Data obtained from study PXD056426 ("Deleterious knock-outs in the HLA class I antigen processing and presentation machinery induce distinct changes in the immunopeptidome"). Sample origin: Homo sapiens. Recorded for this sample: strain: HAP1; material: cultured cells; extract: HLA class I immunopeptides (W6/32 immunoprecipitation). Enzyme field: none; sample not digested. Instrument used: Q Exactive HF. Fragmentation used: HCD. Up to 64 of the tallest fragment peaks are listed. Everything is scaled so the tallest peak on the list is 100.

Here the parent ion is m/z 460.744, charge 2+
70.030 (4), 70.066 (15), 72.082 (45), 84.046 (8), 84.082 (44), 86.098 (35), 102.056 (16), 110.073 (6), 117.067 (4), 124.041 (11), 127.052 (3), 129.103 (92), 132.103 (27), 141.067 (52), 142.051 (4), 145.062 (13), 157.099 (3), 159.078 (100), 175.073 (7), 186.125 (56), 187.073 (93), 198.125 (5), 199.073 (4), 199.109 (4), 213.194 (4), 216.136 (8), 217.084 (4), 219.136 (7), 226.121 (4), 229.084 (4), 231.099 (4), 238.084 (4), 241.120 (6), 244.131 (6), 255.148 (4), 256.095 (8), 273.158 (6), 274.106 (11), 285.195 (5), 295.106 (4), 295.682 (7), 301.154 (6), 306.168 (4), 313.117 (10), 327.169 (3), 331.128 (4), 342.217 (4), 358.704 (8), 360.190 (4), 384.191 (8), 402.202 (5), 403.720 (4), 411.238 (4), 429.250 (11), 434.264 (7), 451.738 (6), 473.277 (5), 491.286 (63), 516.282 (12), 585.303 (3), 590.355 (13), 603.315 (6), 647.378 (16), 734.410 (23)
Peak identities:
m/z 132.103: y1
m/z 219.136: y2
m/z 306.168: y3
m/z 434.264: y4
m/z 491.286: y5
m/z 590.355: y6
m/z 295.682: y6(2+)
m/z 647.378: y7
m/z 734.410: y8
m/z 187.073: b2
m/z 274.106: b3
m/z 331.128: b4
m/z 473.277: y5-H2O
m/z 358.704: y8-H2O(2+)
m/z 256.095: b3-H2O
m/z 313.117: b4-H2O
m/z 159.078: a2
m/z 451.738: prec-H2O(2+)
m/z 117.067: internal SG-CO
m/z 127.052: internal SG-H2O
m/z 129.103: internal GV-CO
m/z 145.062: internal SG
m/z 157.099: internal GV
m/z 175.073: internal SS
m/z 186.125: internal GK
m/z 198.125: internal KS-H2O
m/z 199.073: internal ES-H2O
m/z 216.136: internal KS
m/z 217.084: internal ES
m/z 226.121: internal SGV-H2O
m/z 244.131: internal SGV
m/z 255.148: internal GKS-H2O
m/z 273.158: internal GKS
m/z 285.195: internal VGK
m/z 301.154: internal SGVG
m/z 342.217: internal GVGK
m/z 360.190: internal GKSS
m/z 72.082: V immonium
m/z 84.046: E-H2O immonium
m/z 84.082: K-NH3 immonium
m/z 86.098: L/I immonium
m/z 102.056: E immonium
Potential peptides: {"GESGVGKSSL": 0.99}
PTMs: none
Intensity explained: 82%
Backbone bonds with an ion: 8 of 9
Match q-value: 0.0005
Source protein: Ras-related protein Rab-18 (RAB18, Q9NP72)
Protein's organism: Homo sapiens
Measured neutral mass: 919.473 Da
Stretches of unproven order: G1-E2